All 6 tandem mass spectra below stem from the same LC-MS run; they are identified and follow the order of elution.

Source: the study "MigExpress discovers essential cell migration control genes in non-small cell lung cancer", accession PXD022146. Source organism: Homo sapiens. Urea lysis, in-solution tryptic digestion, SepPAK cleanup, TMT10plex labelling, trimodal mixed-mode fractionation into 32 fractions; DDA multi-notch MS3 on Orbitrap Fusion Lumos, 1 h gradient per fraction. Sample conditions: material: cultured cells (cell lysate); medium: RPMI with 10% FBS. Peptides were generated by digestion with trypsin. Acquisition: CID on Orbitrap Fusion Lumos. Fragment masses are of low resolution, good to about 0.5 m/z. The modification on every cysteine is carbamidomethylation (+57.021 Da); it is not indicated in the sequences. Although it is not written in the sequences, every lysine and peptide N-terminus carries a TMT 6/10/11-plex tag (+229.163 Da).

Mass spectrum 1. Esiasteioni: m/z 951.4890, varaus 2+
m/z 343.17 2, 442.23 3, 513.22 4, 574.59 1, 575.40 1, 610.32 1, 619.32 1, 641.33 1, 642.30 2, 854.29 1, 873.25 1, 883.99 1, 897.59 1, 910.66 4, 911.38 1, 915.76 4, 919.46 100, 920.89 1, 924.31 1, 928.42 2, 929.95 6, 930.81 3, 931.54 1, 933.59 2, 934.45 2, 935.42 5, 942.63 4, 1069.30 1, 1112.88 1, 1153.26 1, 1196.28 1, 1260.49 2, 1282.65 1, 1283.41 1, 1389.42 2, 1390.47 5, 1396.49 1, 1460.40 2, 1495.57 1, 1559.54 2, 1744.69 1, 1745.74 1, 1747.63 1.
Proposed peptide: IVAETM(+15.99)NNYLFGER, probable
Fragment matches:
m/z 343.17 2 (unknown), 442.23 3 (b(2)), 513.22 4 (b(3)), 574.59 1 (unknown), 575.40 1 (unknown), 610.32 1 (unknown), 619.32 1 (unknown), 641.33 1 (unknown), 642.30 2 (b(4)), 854.29 1 (unknown), 873.25 1 (unknown), 883.99 1 (unknown), 897.59 1 (unknown), 910.66 4 (unknown), 911.38 1 (unknown), 915.76 4 (unknown), 919.46 100 (unknown), 920.89 1 (unknown), 924.31 1 (unknown), 928.42 2 (unknown), 929.95 6 (unknown), 930.81 3 (unknown), 931.54 1 (unknown), 933.59 2 (unknown), 934.45 2 (unknown), 935.42 5 (unknown), 942.63 4 (parent-H2O 2+), 1069.30 1 (unknown), 1112.88 1 (unknown), 1153.26 1 (unknown), 1196.28 1 (unknown), 1260.49 2 (unknown), 1282.65 1 (unknown), 1283.41 1 (unknown), 1389.42 2 (unknown), 1390.47 5 (unknown), 1396.49 1 (unknown), 1460.40 2 (y(12)), 1495.57 1 (unknown), 1559.54 2 (unknown), 1744.69 1 (unknown), 1745.74 1 (unknown), 1747.63 1 (unknown).

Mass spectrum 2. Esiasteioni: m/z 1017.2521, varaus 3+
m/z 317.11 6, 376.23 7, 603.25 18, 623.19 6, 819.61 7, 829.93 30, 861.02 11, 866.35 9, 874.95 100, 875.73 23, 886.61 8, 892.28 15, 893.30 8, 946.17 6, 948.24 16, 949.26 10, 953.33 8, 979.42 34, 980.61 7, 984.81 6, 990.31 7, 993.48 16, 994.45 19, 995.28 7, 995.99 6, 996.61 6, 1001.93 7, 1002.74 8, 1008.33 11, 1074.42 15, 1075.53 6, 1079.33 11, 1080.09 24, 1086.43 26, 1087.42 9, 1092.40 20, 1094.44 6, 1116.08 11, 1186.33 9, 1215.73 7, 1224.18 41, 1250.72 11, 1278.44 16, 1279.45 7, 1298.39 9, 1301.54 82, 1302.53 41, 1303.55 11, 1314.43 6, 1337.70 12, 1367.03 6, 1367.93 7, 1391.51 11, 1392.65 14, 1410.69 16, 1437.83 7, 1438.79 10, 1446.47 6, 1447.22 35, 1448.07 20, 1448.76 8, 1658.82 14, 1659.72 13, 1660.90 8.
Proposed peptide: SYAQNVTVWIKPSGLQTDVQK, secure
Fragment matches:
m/z 317.11 6 (b(1)), 376.23 7 (y(1)), 603.25 18 (y(3)), 623.19 6 (unknown), 819.61 7 (unknown), 829.93 30 (y(11) 2+), 861.02 11 (unknown), 866.35 9 (b(11)-NH3 2+ or b(11)-H2O 2+), 874.95 100 (b(11) 2+), 875.73 23 (unknown), 886.61 8 (y(12) 2+), 892.28 15 (b(6)), 893.30 8 (b(6) isotope), 946.17 6 (unknown), 948.24 16 (unknown), 949.26 10 (unknown), 953.33 8 (unknown), 979.42 34 (y(13) 2+), 980.61 7 (unknown), 984.81 6 (unknown), 990.31 7 (unknown), 993.48 16 (b(7)), 994.45 19 (unknown), 995.28 7 (unknown), 995.99 6 (b(14) 2+), 996.61 6 (unknown), 1001.93 7 (unknown), 1002.74 8 (unknown), 1008.33 11 (unknown), 1074.42 15 (b(8)-H2O), 1075.53 6 (b(8)-H2O isotope), 1079.33 11 (unknown), 1080.09 24 (y(15) 2+), 1086.43 26 (unknown), 1087.42 9 (unknown), 1092.40 20 (b(8)), 1094.44 6 (unknown), 1116.08 11 (b(16) 2+), 1186.33 9 (y(17) 2+), 1215.73 7 (unknown), 1224.18 41 (b(18) 2+), 1250.72 11 (unknown), 1278.44 16 (b(9)), 1279.45 7 (b(9) isotope), 1298.39 9 (unknown), 1301.54 82 (y(10)), 1302.53 41 (y(10) isotope), 1303.55 11 (unknown), 1314.43 6 (unknown), 1337.70 12 (b(20) 2+), 1367.03 6 (y(20) 2+), 1367.93 7 (unknown), 1391.51 11 (b(10)), 1392.65 14 (unknown), 1410.69 16 (unknown), 1437.83 7 (unknown), 1438.79 10 (unknown), 1446.47 6 (unknown), 1447.22 35 (unknown), 1448.07 20 (unknown), 1448.76 8 (unknown), 1658.82 14 (y(11)), 1659.72 13 (y(11) isotope), 1660.90 8 (unknown).

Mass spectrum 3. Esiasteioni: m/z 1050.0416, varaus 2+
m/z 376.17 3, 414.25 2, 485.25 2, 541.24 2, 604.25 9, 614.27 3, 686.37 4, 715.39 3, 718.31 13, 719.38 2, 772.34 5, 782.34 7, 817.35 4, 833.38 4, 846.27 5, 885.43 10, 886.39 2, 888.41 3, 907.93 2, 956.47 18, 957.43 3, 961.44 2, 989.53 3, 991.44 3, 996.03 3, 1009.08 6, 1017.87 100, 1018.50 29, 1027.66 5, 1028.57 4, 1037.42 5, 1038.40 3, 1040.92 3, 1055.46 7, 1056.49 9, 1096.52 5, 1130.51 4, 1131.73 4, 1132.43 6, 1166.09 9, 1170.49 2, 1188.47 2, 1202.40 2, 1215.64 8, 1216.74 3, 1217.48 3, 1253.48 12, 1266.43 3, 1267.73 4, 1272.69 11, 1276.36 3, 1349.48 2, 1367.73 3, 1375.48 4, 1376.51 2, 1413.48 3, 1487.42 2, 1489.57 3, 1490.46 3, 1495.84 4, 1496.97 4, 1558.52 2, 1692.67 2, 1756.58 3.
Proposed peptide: LTLEFSAFDM(+15.99)SAPTPAR, probable
Fragment matches:
m/z 376.17 3 (unknown), 414.25 2 (unknown), 485.25 2 (unknown), 541.24 2 (y(5)), 604.25 9 (unknown), 614.27 3 (unknown), 686.37 4 (b(4)), 715.39 3 (unknown), 718.31 13 (unknown), 719.38 2 (unknown), 772.34 5 (unknown), 782.34 7 (unknown), 817.35 4 (unknown), 833.38 4 (b(5)), 846.27 5 (y(8)), 885.43 10 (unknown), 886.39 2 (unknown), 888.41 3 (unknown), 907.93 2 (unknown), 956.47 18 (unknown), 957.43 3 (unknown), 961.44 2 (y(9)), 989.53 3 (unknown), 991.44 3 (b(7)), 996.03 3 (unknown), 1009.08 6 (unknown), 1017.87 100 (unknown), 1018.50 29 (unknown), 1027.66 5 (unknown), 1028.57 4 (unknown), 1037.42 5 (unknown), 1038.40 3 (unknown), 1040.92 3 (unknown), 1055.46 7 (unknown), 1056.49 9 (unknown), 1096.52 5 (unknown), 1130.51 4 (unknown), 1131.73 4 (unknown), 1132.43 6 (unknown), 1166.09 9 (unknown), 1170.49 2 (unknown), 1188.47 2 (unknown), 1202.40 2 (unknown), 1215.64 8 (unknown), 1216.74 3 (unknown), 1217.48 3 (unknown), 1253.48 12 (b(9)), 1266.43 3 (unknown), 1267.73 4 (unknown), 1272.69 11 (unknown), 1276.36 3 (unknown), 1349.48 2 (unknown), 1367.73 3 (unknown), 1375.48 4 (unknown), 1376.51 2 (unknown), 1413.48 3 (unknown), 1487.42 2 (unknown), 1489.57 3 (unknown), 1490.46 3 (unknown), 1495.84 4 (unknown), 1496.97 4 (unknown), 1558.52 2 (unknown), 1692.67 2 (unknown), 1756.58 3 (unknown).

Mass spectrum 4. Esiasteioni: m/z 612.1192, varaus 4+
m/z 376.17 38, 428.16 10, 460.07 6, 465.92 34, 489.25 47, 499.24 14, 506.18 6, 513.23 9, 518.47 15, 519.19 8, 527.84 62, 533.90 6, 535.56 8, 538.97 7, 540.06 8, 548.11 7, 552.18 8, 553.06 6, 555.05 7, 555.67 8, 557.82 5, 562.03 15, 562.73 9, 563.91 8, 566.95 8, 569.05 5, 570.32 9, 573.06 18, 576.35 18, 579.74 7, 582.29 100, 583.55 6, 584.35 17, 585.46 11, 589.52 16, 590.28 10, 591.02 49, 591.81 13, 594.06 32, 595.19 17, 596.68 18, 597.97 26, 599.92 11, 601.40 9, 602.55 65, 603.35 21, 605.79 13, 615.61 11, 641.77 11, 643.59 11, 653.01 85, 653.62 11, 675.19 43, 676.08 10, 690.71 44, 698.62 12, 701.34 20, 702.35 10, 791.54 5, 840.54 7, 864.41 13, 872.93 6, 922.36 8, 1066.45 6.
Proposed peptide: SNEDLHKLWYVLLK, secure
Fragment matches:
m/z 376.17 38 (y(1)), 428.16 10 (unknown), 460.07 6 (unknown), 465.92 34 (b(8) 3+), 489.25 47 (y(2)), 499.24 14 (unknown), 506.18 6 (unknown), 513.23 9 (unknown), 518.47 15 (unknown), 519.19 8 (unknown), 527.84 62 (b(9) 3+), 533.90 6 (unknown), 535.56 8 (unknown), 538.97 7 (unknown), 540.06 8 (unknown), 548.11 7 (unknown), 552.18 8 (unknown), 553.06 6 (unknown), 555.05 7 (unknown), 555.67 8 (unknown), 557.82 5 (unknown), 562.03 15 (unknown), 562.73 9 (unknown), 563.91 8 (unknown), 566.95 8 (unknown), 569.05 5 (unknown), 570.32 9 (unknown), 573.06 18 (unknown), 576.35 18 (unknown), 579.74 7 (unknown), 582.29 100 (y(7) 2+), 583.55 6 (unknown), 584.35 17 (y(3)-H2O), 585.46 11 (unknown), 589.52 16 (unknown), 590.28 10 (unknown), 591.02 49 (y(10) 3+), 591.81 13 (unknown), 594.06 32 (unknown), 595.19 17 (unknown), 596.68 18 (unknown), 597.97 26 (unknown), 599.92 11 (unknown), 601.40 9 (unknown), 602.55 65 (unknown), 603.35 21 (unknown), 605.79 13 (unknown), 615.61 11 (unknown), 641.77 11 (b(7) 2+), 643.59 11 (unknown), 653.01 85 (b(12) 3+), 653.62 11 (unknown), 675.19 43 (b(4)), 676.08 10 (b(4) isotope), 690.71 44 (b(13) 3+), 698.62 12 (b(8) 2+), 701.34 20 (y(4)), 702.35 10 (y(4) isotope), 791.54 5 (b(9) 2+), 840.54 7 (unknown), 864.41 13 (y(5)), 872.93 6 (b(10) 2+), 922.36 8 (b(11) 2+), 1066.45 6 (unknown).

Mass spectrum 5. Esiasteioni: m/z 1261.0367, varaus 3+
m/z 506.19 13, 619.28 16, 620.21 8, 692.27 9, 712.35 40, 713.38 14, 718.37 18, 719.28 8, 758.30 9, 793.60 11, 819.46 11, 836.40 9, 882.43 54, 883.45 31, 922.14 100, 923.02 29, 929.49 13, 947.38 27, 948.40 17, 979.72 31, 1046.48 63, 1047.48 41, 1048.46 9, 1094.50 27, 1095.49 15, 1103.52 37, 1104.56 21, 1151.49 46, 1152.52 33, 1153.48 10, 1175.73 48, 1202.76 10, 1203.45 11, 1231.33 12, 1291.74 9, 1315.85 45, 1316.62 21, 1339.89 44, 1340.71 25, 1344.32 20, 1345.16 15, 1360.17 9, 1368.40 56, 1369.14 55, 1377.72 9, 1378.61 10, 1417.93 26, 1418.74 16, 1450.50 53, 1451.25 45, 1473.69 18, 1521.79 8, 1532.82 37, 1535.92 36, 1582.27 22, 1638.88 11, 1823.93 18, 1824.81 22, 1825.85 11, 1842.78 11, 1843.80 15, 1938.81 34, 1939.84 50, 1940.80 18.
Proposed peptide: YIIVTQVGPGPQILDDPCAHLLGPDGLPKPAA, secure
Fragment matches:
m/z 506.19 13 (b(2)), 619.28 16 (b(3)), 620.21 8 (b(3) isotope), 692.27 9 (unknown), 712.35 40 (y(5)), 713.38 14 (y(5) isotope), 718.37 18 (b(4)), 719.28 8 (b(4) isotope), 758.30 9 (y(13) 2+), 793.60 11 (y(14) 2+), 819.46 11 (b(5)), 836.40 9 (unknown), 882.43 54 (y(7)), 883.45 31 (y(7) isotope), 922.14 100 (y(16) 2+), 923.02 29 (unknown), 929.49 13 (b(6)-H2O), 947.38 27 (b(6)), 948.40 17 (b(6) isotope), 979.72 31 (y(17) 2+), 1046.48 63 (b(7)), 1047.48 41 (b(7) isotope), 1048.46 9 (unknown), 1094.50 27 (y(9)), 1095.49 15 (y(9) isotope), 1103.52 37 (b(8)), 1104.56 21 (b(8) isotope), 1151.49 46 (y(10)), 1152.52 33 (y(10) isotope), 1153.48 10 (unknown), 1175.73 48 (unknown), 1202.76 10 (b(20) 2+), 1203.45 11 (unknown), 1231.33 12 (b(31) 3+), 1291.74 9 (unknown), 1315.85 45 (b(22) 2+), 1316.62 21 (unknown), 1339.89 44 (y(24) 2+), 1340.71 25 (unknown), 1344.32 20 (b(23) 2+), 1345.16 15 (unknown), 1360.17 9 (unknown), 1368.40 56 (y(25) 2+), 1369.14 55 (unknown), 1377.72 9 (y(12)), 1378.61 10 (y(12) isotope), 1417.93 26 (y(26) 2+), 1418.74 16 (unknown), 1450.50 53 (b(25) 2+), 1451.25 45 (unknown), 1473.69 18 (unknown), 1521.79 8 (unknown), 1532.82 37 (unknown), 1535.92 36 (unknown), 1582.27 22 (y(29) 2+), 1638.88 11 (y(30) 2+), 1823.93 18 (b(15)), 1824.81 22 (unknown), 1825.85 11 (unknown), 1842.78 11 (y(16)), 1843.80 15 (y(16) isotope), 1938.81 34 (b(16)), 1939.84 50 (unknown), 1940.80 18 (unknown).

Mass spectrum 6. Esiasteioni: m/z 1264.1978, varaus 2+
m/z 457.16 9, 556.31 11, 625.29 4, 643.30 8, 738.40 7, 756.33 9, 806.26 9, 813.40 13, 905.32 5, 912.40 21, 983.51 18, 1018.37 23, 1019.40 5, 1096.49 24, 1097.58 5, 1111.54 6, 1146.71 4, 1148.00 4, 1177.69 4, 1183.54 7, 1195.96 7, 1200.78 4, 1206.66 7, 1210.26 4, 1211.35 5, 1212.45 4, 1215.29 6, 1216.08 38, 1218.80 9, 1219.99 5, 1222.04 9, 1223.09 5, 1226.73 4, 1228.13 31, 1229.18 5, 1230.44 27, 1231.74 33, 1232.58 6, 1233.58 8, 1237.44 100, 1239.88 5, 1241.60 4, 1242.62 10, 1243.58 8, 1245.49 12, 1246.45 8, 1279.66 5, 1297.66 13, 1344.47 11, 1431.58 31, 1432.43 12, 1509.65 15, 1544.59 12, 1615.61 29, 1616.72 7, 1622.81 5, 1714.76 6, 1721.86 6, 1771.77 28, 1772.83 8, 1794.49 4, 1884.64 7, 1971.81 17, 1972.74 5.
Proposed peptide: NLVSLGVAISNPDLVTCLEQR, secure
Fragment matches:
m/z 457.16 9 (b(2)), 556.31 11 (b(3)), 625.29 4 (b(4)-H2O), 643.30 8 (b(4)), 738.40 7 (b(5)-H2O), 756.33 9 (b(5)), 806.26 9 (y(6)), 813.40 13 (b(6)), 905.32 5 (y(7)), 912.40 21 (b(7)), 983.51 18 (b(8)), 1018.37 23 (y(8)), 1019.40 5 (y(8) isotope), 1096.49 24 (b(9)), 1097.58 5 (b(9) isotope), 1111.54 6 (unknown), 1146.71 4 (unknown), 1148.00 4 (unknown), 1177.69 4 (unknown), 1183.54 7 (b(10)), 1195.96 7 (unknown), 1200.78 4 (unknown), 1206.66 7 (unknown), 1210.26 4 (unknown), 1211.35 5 (unknown), 1212.45 4 (unknown), 1215.29 6 (unknown), 1216.08 38 (unknown), 1218.80 9 (unknown), 1219.99 5 (unknown), 1222.04 9 (unknown), 1223.09 5 (unknown), 1226.73 4 (unknown), 1228.13 31 (unknown), 1229.18 5 (unknown), 1230.44 27 (y(10)), 1231.74 33 (unknown), 1232.58 6 (unknown), 1233.58 8 (unknown), 1237.44 100 (unknown), 1239.88 5 (unknown), 1241.60 4 (unknown), 1242.62 10 (unknown), 1243.58 8 (unknown), 1245.49 12 (unknown), 1246.45 8 (unknown), 1279.66 5 (b(11)-H2O), 1297.66 13 (b(11)), 1344.47 11 (y(11)), 1431.58 31 (y(12)), 1432.43 12 (y(12) isotope), 1509.65 15 (b(13)), 1544.59 12 (y(13)), 1615.61 29 (y(14)), 1616.72 7 (y(14) isotope), 1622.81 5 (b(14)), 1714.76 6 (y(15)), 1721.86 6 (b(15)), 1771.77 28 (y(16)), 1772.83 8 (y(16) isotope), 1794.49 4 (unknown), 1884.64 7 (unknown), 1971.81 17 (y(18)), 1972.74 5 (y(18) isotope).